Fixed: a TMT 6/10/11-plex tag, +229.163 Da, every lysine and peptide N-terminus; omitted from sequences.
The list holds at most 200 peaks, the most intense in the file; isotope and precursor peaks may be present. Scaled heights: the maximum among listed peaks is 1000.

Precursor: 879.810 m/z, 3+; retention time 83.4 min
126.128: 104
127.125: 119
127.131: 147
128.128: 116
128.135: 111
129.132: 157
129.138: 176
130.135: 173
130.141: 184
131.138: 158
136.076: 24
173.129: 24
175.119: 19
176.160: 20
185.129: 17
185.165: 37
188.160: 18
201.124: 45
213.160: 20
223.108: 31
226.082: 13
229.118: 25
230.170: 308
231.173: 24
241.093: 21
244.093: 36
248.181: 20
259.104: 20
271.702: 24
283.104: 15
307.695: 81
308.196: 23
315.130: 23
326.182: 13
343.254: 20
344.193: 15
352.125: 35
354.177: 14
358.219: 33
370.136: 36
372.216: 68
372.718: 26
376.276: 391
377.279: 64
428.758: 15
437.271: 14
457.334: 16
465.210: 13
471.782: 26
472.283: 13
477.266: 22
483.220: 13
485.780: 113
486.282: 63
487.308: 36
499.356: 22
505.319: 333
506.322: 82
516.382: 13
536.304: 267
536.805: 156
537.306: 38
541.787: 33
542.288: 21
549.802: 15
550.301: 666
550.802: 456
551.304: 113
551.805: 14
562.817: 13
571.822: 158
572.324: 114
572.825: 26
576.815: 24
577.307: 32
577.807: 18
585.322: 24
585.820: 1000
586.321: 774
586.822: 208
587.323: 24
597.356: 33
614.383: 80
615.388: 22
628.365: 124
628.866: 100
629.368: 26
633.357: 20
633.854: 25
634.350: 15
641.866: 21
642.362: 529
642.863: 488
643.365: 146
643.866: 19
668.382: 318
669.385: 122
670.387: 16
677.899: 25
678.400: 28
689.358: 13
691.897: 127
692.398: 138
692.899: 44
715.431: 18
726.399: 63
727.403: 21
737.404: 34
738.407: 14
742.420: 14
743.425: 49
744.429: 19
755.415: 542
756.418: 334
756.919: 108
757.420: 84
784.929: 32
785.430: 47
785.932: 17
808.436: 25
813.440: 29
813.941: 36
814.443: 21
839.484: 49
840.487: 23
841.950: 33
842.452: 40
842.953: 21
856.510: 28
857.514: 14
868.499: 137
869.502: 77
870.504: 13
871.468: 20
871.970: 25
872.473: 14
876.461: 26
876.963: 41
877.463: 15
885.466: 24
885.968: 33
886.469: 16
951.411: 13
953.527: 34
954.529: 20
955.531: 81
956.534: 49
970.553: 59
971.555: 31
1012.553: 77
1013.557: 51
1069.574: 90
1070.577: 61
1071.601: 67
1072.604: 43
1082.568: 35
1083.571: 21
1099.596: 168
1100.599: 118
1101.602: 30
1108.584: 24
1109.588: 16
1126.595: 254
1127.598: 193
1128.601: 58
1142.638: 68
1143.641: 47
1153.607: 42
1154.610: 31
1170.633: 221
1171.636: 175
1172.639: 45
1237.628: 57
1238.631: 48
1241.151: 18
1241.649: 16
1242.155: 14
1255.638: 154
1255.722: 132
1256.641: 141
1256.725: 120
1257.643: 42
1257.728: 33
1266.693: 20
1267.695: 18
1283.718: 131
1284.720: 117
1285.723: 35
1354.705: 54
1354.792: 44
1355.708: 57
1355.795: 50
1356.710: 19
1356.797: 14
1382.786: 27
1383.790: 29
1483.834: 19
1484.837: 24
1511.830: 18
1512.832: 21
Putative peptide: LRDEINEALVEGGGSLSYEK - 0.99
Modifications: only the fixed ones
Elemental formula: C109[13C]8H191N27[15N]2O39
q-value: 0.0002
Protein match: Cytochrome P450 6g1 (Cyp6g1, Q9V674)
Residues: 338-357
Species: Drosophila melanogaster
Neutral mass: 2636.408 Da
Residues the ladder does not order: none
Fragment ions: {"376.276": "y1", "505.319": "y2", "668.382": "y3", "755.415": "y4", "868.499": "y5", "955.531": "y6", "1012.553": "y7", "1069.574": "y8", "1126.595": "y9", "1255.638": "y10", "1354.705": "y11", "343.254": "b1", "499.356": "b2", "614.383": "b3", "307.695": "b3²⁺", "743.425": "b4", "372.216": "b4²⁺", "856.510": "b5", "428.758": "b5²⁺", "970.553": "b6", "485.780": "b6²⁺", "1099.596": "b7", "550.301": "b7²⁺", "1170.633": "b8", "585.820": "b8²⁺", "1283.718": "b9", "642.362": "b9²⁺", "1382.786": "b10", "691.897": "b10²⁺", "1511.830": "b11", "784.929": "b12²⁺", "813.440": "b13²⁺", "841.950": "b14²⁺", "885.466": "b15²⁺", "487.308": "y2-H2O", "326.182": "y3-NH3²⁺", "737.404": "y4-H2O", "1108.584": "y9-H2O", "1237.628": "y10-H2O", "597.356": "b3-NH3", "726.399": "b4-NH3", "839.484": "b5-NH3", "953.527": "b6-NH3", "477.266": "b6-NH3²⁺", "1082.568": "b7-NH3", "541.787": "b7-NH3²⁺", "1153.607": "b8-NH3", "576.815": "b8-H2O²⁺", "577.307": "b8-NH3²⁺", "1266.693": "b9-NH3", "633.357": "b9-H2O²⁺", "633.854": "b9-NH3²⁺", "876.461": "b15-H2O²⁺", "715.431": "a4", "1071.601": "a7", "1142.638": "a8", "1255.722": "a9", "1354.792": "a10", "1483.834": "a11", "173.129": "int(SL-CO)", "185.129": "int(AL)", "185.165": "int(LV-CO)", "201.124": "int(SL)", "213.160": "int(LV)", "226.082": "int(NE-H2O)", "229.118": "int(VE)", "244.093": "int(NE)", "259.104": "int(GGGS)", "315.130": "int(NEA)", "136.076": "Y immonium", "230.170": "tag ion", "126.128": "reporter", "127.125": "reporter", "127.131": "reporter", "128.128": "reporter", "128.135": "reporter", "129.132": "reporter", "129.138": "reporter", "130.135": "reporter", "130.141": "reporter", "131.138": "reporter", "231.173": "tag ion isotope", "308.196": "b3²⁺ isotope", "372.718": "b4²⁺ isotope", "377.279": "y1 isotope", "486.282": "b6²⁺ isotope", "506.322": "y2 isotope", "542.288": "b7-NH3²⁺ isotope", "550.802": "b7²⁺ isotope", "551.304": "b7²⁺ 2nd isotope", "551.805": "b7²⁺ 3rd isotope", "577.807": "b8-NH3²⁺ isotope", "586.321": "b8²⁺ isotope", "586.822": "b8²⁺ 2nd isotope", "587.323": "b8²⁺ 3rd isotope", "615.388": "b3 isotope", "634.350": "b9-NH3²⁺ isotope", "642.863": "b9²⁺ isotope", "643.365": "b9²⁺ 2nd isotope", "643.866": "b9²⁺ 3rd isotope", "669.385": "y3 isotope", "670.387": "y3 2nd isotope", "692.398": "b10²⁺ isotope", "692.899": "b10²⁺ 2nd isotope", "727.403": "b4-NH3 isotope", "738.407": "y4-H2O isotope", "744.429": "b4 isotope", "756.418": "y4 isotope", "757.420": "y4 2nd isotope", "785.430": "b12²⁺ isotope", "785.932": "b12²⁺ 2nd isotope", "813.941": "b13²⁺ isotope", "814.443": "b13²⁺ 2nd isotope", "840.487": "b5-NH3 isotope", "842.452": "b14²⁺ isotope", "842.953": "b14²⁺ 2nd isotope", "857.514": "b5 isotope", "869.502": "y5 isotope", "870.504": "y5 2nd isotope", "876.963": "b15-H2O²⁺ isotope", "877.463": "b15-H2O²⁺ 2nd isotope", "885.968": "b15²⁺ isotope", "886.469": "b15²⁺ 2nd isotope", "954.529": "b6-NH3 isotope", "956.534": "y6 isotope", "971.555": "b6 isotope", "1013.557": "y7 isotope", "1070.577": "y8 isotope", "1072.604": "a7 isotope", "1083.571": "b7-NH3 isotope", "1100.599": "b7 isotope", "1101.602": "b7 2nd isotope", "1109.588": "y9-H2O isotope", "1127.598": "y9 isotope", "1128.601": "y9 2nd isotope", "1143.641": "a8 isotope", "1154.610": "b8-NH3 isotope", "1171.636": "b8 isotope", "1172.639": "b8 2nd isotope", "1238.631": "y10-H2O isotope", "1256.641": "y10 isotope", "1256.725": "a9 isotope", "1257.643": "y10 2nd isotope", "1257.728": "a9 2nd isotope", "1267.695": "b9-NH3 isotope", "1284.720": "b9 isotope", "1285.723": "b9 2nd isotope", "1355.708": "y11 isotope", "1355.795": "a10 isotope", "1356.710": "y11 2nd isotope", "1356.797": "a10 2nd isotope", "1383.790": "b10 isotope", "1484.837": "a11 isotope", "1512.832": "b11 isotope"}

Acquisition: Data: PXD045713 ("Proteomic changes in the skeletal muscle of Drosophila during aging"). Sampled organism(s): Drosophila melanogaster. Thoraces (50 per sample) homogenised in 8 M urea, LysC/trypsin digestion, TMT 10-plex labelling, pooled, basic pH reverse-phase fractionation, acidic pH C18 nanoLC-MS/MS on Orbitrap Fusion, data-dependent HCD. Sample conditions: run type: fraction series; strain: w1118; material: thorax (skeletal muscle), male; mixed conditions: age 1 week and 8 weeks; fraction: 11. The protein sample was treated with trypsin for digestion. These are HCD spectra acquired on Orbitrap Fusion.